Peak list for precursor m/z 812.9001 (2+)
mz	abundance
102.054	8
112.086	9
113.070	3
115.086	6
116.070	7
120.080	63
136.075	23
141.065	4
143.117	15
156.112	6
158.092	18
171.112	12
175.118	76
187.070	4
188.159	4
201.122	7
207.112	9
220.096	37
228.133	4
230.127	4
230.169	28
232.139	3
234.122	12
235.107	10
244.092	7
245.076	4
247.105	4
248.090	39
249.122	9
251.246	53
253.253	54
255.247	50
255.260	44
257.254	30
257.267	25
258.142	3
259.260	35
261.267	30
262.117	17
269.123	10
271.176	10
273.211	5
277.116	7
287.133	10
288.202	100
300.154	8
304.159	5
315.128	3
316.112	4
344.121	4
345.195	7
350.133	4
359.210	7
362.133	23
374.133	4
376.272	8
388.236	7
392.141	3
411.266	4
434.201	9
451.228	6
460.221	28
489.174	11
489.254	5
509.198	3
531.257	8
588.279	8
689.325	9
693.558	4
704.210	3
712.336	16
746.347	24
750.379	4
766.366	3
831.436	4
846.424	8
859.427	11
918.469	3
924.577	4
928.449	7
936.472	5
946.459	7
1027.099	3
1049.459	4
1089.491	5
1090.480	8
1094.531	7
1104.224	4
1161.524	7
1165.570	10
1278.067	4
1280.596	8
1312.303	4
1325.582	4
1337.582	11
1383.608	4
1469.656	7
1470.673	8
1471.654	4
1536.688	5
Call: (+229.16)-DDAGTGLSFEDIR 0.99
Mods: a TMT 6/10/11-plex tag on the N-terminus
Elemental formula: C66[13C]4H110N17[15N]O26
Calculated monoisotopic mass: 1623.7943 Da
Precursor mass error: -5.3 ppm
Matched intensity: 38%
Backbone bonds with an ion: 10 of 12
Protein's organism: Mytilus galloprovincialis
Annotation:
102.054 E immonium
112.086 R-NH3 immonium
120.080 F immonium
158.092 y1-NH3
175.118 y1
230.169 tag ion
244.092 internal DAG
258.142 internal GLS
271.176 y2-NH3
287.133 internal AGTG
288.202 y2
345.195 b1
374.133 internal FED-H2O
392.141 internal FED
460.221 b2
531.257 b3
588.279 b4
689.325 b5
746.347 b6
766.366 y6
831.436 a7
859.427 b7
918.469 y8-H2O
928.449 b8-H2O
936.472 y8
946.459 b8
1094.531 y10
1165.570 y11
1280.596 y12
1337.582 b11

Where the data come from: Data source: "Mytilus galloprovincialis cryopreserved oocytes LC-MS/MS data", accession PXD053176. The specimen is from Mytilus galloprovincialis. Sample details: material: oocytes; multiplexed conditions: seawater control, DMSO 1.5 M, ethylene glycol 1.5 M, each cryoprotectant with flash freezing or monitored slow freezing; fraction: 1. Peptides were produced with trypsin as the protease. Mass spectrometer used: LTQ Orbitrap Elite.